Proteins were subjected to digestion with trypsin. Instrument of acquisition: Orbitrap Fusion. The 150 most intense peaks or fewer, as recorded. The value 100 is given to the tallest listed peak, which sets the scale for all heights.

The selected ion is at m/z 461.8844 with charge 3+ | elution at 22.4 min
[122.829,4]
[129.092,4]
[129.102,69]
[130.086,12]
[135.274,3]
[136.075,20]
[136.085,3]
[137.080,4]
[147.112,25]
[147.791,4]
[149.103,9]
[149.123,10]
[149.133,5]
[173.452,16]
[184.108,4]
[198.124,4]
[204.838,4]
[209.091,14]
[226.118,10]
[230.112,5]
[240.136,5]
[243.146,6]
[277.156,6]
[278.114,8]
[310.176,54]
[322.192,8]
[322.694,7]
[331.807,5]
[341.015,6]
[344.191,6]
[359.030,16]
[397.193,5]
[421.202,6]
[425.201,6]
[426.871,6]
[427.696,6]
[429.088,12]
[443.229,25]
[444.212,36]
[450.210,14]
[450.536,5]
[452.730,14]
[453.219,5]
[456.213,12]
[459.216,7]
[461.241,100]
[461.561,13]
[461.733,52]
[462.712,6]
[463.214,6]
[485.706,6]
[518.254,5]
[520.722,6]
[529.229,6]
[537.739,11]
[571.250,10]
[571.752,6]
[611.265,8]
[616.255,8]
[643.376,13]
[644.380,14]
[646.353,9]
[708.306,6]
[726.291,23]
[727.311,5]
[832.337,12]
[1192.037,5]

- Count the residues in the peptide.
  It contains 12 residues.

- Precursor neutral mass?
  Multiplying (m/z − 1.00728) by 3 gives a neutral mass of 1382.631 Da.

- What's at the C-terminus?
  K = lysine.

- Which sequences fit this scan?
  NKTN[Deamidated]AKDADDYK
Probability: 0.99

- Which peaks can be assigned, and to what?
  129.102	y1-H2O
310.176	y2
147.112	y1
726.291	y6
136.075	Imm-Y
130.086	y1-NH3
537.739	b10++
226.118	b2-NH3
571.250	y10++
611.265	y5
459.216	b4
520.722	y9++
427.696	y7++
243.146	b2
571.752	y10++ isotope
425.201	y3
344.191	b3
230.112	b4++
137.080	Imm-Y isotope

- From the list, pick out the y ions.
  y1, y2, y3, y5, y6, y7, y9 and y10.

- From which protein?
  Cell wall-binding repeat protein (CLOSTASPAR_06705, C0DBP8, [Clostridium] asparagiforme), residues 475 to 486.